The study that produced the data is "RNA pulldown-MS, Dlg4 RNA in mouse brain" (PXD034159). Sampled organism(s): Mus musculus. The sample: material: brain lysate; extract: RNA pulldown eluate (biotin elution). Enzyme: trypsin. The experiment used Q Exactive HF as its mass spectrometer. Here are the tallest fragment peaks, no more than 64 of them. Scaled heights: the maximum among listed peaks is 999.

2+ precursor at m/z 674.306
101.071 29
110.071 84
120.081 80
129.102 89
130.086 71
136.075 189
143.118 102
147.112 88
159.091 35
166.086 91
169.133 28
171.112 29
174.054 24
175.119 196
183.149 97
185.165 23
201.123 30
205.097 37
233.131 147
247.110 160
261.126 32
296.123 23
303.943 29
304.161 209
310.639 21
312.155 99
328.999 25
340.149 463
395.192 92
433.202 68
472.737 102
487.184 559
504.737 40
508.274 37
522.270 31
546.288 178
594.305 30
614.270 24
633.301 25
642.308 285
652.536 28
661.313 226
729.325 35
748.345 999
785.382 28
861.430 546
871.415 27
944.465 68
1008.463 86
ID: (pyro)-QEVM(ox)ISDLEER (confident, 99%)
Formula: C55H90N14O23S
Share of listed intensity explained: 75%
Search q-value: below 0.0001
Source protein: Myosin-10 (Myh10, Q61879)
Location: 1032-1042
Peak annotations: [(101.071, "Imm-Q"), (175.119, "y1"), (201.123, "int(IS)"), (233.131, "int(M(ox)I-28)"), (247.110, "int(VM(ox))"), (261.126, "int(M(ox)I)"), (304.161, "y2"), (312.155, "a3"), (340.149, "b3"), (433.202, "y3"), (472.737, "y8-64(2+)"), (487.184, "b4"), (504.737, "y8(2+)"), (546.288, "y4"), (642.308, "precursor-64(2+)"), (661.313, "y5"), (748.345, "y6"), (861.430, "y7"), (944.465, "y8-64"), (1008.463, "y8")]